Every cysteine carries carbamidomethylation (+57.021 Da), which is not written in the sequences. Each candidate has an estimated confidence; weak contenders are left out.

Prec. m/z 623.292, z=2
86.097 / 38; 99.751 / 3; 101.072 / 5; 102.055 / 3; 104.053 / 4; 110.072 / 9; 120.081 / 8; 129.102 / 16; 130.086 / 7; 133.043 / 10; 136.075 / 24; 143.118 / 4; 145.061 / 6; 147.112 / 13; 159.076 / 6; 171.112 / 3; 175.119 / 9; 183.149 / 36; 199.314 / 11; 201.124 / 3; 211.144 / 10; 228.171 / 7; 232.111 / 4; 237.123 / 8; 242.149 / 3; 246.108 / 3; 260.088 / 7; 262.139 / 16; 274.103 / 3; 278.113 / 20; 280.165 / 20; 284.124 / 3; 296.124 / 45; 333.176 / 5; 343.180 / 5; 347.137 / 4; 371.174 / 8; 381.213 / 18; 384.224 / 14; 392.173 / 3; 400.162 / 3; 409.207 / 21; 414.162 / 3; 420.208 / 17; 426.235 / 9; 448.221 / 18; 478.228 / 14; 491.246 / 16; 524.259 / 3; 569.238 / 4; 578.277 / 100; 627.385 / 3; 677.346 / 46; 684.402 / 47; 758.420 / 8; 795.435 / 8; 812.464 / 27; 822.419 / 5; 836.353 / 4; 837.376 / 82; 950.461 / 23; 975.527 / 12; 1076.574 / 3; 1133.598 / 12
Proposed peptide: (pyro)-QSPLCVSASADK [0.99]
Molecular formula: C51H84N14O20S
Monoisotopic mass: 1244.5707 Da
Intensity explained: 63%
Bond coverage: 10 of 11
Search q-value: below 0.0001
Protein: WD-repeat protein, putative (A0A3Q0KHR2)
Measured neutral mass: 1244.569 Da
Order taken from the database: Q1-S2
Peak annotations:
147.11  y1
262.14  y2
333.18  y3
420.21  y4
491.25  y5
578.28  y6
677.35  y7
837.38  y8
950.46  y9
524.26  y10²⁺
296.12  b3
409.21  b4
569.24  b5
129.10  y1-H2O
130.09  y1-NH3
278.11  b3-H2O
381.21  a4
159.08  SA internal
183.15  PL-CO internal
211.14  PL internal
246.11  SAS internal
274.10  SAD internal
347.14  CVS internal
371.17  PLC internal
86.10  imm L/I
101.07  imm Q
133.04  imm C(cam)
Probably mixed in: IGTYQGPELIR, charge 2, m/z 623.84; its peaks: b2 171.11, y1 175.12, y5 627.39, y6 684.40, y7 812.46, y8 975.53, y9 1076.57, y10 1133.60

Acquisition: The origin of the sample is Schistosoma mansoni. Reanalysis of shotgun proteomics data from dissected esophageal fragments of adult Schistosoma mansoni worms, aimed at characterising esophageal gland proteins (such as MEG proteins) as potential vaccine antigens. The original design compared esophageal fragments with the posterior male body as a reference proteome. The sample: material: esophageal fragment of adult worm; time: adult, 45 days after mouse infection. The proteins had been digested by trypsin. Instrument = Q Exactive HF.